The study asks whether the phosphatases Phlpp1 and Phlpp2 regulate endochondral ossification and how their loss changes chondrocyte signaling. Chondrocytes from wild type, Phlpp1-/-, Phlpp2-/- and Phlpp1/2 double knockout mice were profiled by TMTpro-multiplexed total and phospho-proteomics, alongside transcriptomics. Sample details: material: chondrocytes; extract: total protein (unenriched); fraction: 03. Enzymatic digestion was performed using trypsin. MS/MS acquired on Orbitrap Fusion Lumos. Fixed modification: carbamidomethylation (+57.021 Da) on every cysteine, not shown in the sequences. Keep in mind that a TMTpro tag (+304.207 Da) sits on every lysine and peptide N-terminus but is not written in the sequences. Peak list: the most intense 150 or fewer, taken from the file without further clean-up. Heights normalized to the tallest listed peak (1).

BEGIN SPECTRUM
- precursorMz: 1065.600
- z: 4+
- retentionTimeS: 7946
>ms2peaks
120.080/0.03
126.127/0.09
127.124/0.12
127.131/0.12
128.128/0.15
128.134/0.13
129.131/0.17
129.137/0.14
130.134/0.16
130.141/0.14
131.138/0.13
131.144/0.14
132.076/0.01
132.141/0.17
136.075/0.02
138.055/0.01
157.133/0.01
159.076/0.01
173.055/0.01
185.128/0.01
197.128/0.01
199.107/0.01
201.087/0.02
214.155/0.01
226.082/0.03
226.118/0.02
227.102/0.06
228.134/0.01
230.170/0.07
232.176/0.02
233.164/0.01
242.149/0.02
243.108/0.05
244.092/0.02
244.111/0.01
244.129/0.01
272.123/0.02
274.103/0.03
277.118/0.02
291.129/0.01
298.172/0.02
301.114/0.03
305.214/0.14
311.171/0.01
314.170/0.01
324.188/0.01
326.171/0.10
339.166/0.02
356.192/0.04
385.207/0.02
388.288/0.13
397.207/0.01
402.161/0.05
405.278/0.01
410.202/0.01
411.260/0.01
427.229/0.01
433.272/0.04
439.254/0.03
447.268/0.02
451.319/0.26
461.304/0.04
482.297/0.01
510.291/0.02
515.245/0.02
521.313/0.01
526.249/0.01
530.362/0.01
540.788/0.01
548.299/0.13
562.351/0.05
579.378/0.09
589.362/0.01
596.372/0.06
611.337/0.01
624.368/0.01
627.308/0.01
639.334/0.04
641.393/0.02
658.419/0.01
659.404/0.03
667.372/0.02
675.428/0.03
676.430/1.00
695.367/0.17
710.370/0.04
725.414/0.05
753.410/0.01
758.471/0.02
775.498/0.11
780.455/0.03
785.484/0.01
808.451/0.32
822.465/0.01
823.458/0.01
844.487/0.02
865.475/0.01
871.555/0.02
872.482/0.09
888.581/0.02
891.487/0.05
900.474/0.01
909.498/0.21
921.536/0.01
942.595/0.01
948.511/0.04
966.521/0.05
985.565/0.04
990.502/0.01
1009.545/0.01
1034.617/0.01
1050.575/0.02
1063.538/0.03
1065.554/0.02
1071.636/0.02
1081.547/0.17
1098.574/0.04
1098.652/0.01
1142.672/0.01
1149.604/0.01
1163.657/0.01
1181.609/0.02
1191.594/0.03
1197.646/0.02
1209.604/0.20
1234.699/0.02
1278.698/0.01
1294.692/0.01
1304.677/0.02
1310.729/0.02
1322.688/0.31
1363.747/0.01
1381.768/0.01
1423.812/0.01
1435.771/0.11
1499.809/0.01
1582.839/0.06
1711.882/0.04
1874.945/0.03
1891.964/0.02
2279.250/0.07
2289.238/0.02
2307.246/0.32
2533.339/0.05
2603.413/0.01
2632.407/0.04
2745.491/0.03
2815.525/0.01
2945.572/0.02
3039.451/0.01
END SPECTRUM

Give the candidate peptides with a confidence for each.
QDFLTGDQLLFEYKPEVIAEALNQLVPQK (near certain)

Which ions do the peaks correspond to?
* 451.32 = y1
* 579.38 = y2
* 676.43 = y3
* 775.50 = y4
* 888.58 = y5
* 433.27 = b1
* 548.30 = b2
* 695.37 = b3
* 808.45 = b4
* 909.50 = b5
* 966.52 = b6
* 1081.55 = b7
* 1209.60 = b8
* 1322.69 = b9
* 1435.77 = b10
* 1582.84 = b11
* 1711.88 = b12
* 1874.95 = b13
* 2307.25 = b14
* 2533.34 = b16
* 2632.41 = b17
* 2745.49 = b18
* 2945.57 = b20
* 562.35 = y2-NH3
* 658.42 = y3-H2O
* 659.40 = y3-NH3
* 758.47 = y4-NH3
* 871.56 = y5-NH3
* 891.49 = b5-H2O
* 948.51 = b6-H2O
* 1063.54 = b7-H2O
* 1191.59 = b8-H2O
* 1304.68 = b9-H2O
* 2289.24 = b14-H2O
* 1499.81 = b21-H2O++
* 405.28 = a1
* 667.37 = a3
* 780.46 = a4
* 1181.61 = a8
* 1294.69 = a9
* 2279.25 = a14
* 157.13 = IA-CO internal
* 159.08 = TG internal
* 173.06 = GD internal
* 185.13 = IA internal
* 197.13 = VP internal
* 199.11 = PE-CO internal
* 201.09 = AE internal
* 214.16 = QL-CO internal
* 226.12 = PQ internal
* 227.10 = PE internal
* 228.13 = LN internal
* 242.15 = QL internal
* 243.11 = NQ internal
* 244.09 = DQ internal
* 272.12 = AEA internal
* 274.10 = TGD internal
* 277.12 = FE internal
* 301.11 = GDQ internal
* 314.17 = IAE internal
* 326.17 = PEV internal
* 356.19 = LNQ internal
* 385.21 = IAEA internal
* 402.16 = TGDQ internal
* 427.23 = ALNQ internal
* 439.25 = PEVI internal
* 510.29 = PEVIA internal
* 530.36 = KP internal
* 596.37 = YK internal
* 639.33 = PEVIAE internal
* 725.41 = EYK internal
* 822.47 = EYKP internal
* 872.48 = FEYK internal
* 120.08 = immonium F
* 136.08 = immonium Y
* 305.21 = intact tag
* 126.13 = reporter
* 127.12 = reporter
* 127.13 = reporter
* 128.13 = reporter
* 128.13 = reporter
* 129.13 = reporter
* 129.14 = reporter
* 130.13 = reporter
* 130.14 = reporter
* 131.14 = reporter
* 131.14 = reporter
* 132.14 = reporter
* 244.11 = NQ internal iso1

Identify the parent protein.
Nardilysin (Nrdc, Q8BHG1), residues 589 to 617.

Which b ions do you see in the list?
b1, b2, b3, b4, b5, b6, b7, b8, b9, b10, b11, b12, b13, b14, b16, b17, b18 and b20.